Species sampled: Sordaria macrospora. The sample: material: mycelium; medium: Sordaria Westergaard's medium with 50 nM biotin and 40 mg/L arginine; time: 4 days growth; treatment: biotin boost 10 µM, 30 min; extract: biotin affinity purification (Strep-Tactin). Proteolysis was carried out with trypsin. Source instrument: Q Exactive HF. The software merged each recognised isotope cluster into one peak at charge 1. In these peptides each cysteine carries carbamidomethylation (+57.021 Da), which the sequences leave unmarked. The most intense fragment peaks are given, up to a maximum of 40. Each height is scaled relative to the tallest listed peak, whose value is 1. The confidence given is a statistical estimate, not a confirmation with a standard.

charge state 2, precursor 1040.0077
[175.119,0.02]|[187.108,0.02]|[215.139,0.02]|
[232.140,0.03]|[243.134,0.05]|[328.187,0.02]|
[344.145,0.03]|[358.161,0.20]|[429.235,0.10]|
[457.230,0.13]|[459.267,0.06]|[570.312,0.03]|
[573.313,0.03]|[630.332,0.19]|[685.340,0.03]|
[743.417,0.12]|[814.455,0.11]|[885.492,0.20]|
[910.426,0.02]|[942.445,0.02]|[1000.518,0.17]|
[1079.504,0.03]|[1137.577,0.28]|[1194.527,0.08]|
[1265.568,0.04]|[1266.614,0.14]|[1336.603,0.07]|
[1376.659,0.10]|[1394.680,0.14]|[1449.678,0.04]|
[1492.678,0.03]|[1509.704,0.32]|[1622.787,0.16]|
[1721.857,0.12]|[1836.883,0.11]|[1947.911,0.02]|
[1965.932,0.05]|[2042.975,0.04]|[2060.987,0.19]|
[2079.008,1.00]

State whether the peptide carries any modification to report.
None.

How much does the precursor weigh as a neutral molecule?
Neutral mass = 2 × (m/z − 1.00728) = 2078.001 Da.

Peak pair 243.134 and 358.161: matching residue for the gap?
Gap 115.027: aspartate (D), residue mass 115.027.

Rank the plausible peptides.
IEDVIDQEHDAALGNGGLGR (0.99)

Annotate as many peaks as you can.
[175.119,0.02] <y1>|[187.108,0.02] <?>|[215.139,0.02] <a2>|
[232.140,0.03] <y2>|[243.134,0.05] <b2>|[328.187,0.02] <internal DVI>|
[344.145,0.03] <internal EDV>|[358.161,0.20] <b3>|[429.235,0.10] <a4>|
[457.230,0.13] <b4>|[459.267,0.06] <y5>|[570.312,0.03] <b5>|
[573.313,0.03] <y6>|[630.332,0.19] <y7>|[685.340,0.03] <b6>|
[743.417,0.12] <y8>|[814.455,0.11] <y9>|[885.492,0.20] <y10>|
[910.426,0.02] <y18-NH3^2>|[942.445,0.02] <b8>|[1000.518,0.17] <y11>|
[1079.504,0.03] <b9>|[1137.577,0.28] <y12>|[1194.527,0.08] <b10>|
[1265.568,0.04] <b11>|[1266.614,0.14] <y13>|[1336.603,0.07] <b12>|
[1376.659,0.10] <y14-H2O>|[1394.680,0.14] <y14>|[1449.678,0.04] <b13>|
[1492.678,0.03] <y15-NH3>|[1509.704,0.32] <y15>|[1622.787,0.16] <y16>|
[1721.857,0.12] <y17>|[1836.883,0.11] <y18>|[1947.911,0.02] <y19-H2O>|
[1965.932,0.05] <y19>|[2042.975,0.04] <?>|[2060.987,0.19] <?>|
[2079.008,1.00] <precursor>

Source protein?
Alpha-1,4 glucan phosphorylase (SMACR_09126, A0A8S8ZGG3), residues 172 to 191.